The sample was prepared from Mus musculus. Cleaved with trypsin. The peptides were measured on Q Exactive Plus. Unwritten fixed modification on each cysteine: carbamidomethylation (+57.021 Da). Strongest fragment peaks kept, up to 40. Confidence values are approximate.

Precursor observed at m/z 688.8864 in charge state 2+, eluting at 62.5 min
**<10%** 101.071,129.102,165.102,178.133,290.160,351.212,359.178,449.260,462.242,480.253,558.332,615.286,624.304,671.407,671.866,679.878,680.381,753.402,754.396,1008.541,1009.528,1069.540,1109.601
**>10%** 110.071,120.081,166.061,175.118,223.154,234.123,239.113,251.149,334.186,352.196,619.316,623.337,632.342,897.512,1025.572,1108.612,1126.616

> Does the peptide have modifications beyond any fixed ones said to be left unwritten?
No, there is none to report.

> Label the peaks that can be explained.
175.118 is y1 +R | 558.332 is y5 | 897.512 is y8 +PEL | 449.260 is y8²⁺ | 1025.572 is y9 +Q | 1126.616 is y10 +T | 632.342 is y11²⁺ +H | 251.149 is b2 +LH | 352.196 is b3 +T | 480.253 is b4 +Q | 1008.541 is y9-NH3 | 1108.612 is y10-H2O | 1109.601 is y10-NH3 | 623.337 is y11-H2O²⁺ | 334.186 is b3-H2O | 462.242 is b4-H2O | 223.154 is a2 | 679.878 is precursor-H2O²⁺ | 239.113 is int(HT) | 101.071 is Imm-Q | 110.071 is Imm-H

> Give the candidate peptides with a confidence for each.
LHTQPELAAQLR
Confidence in the match: very high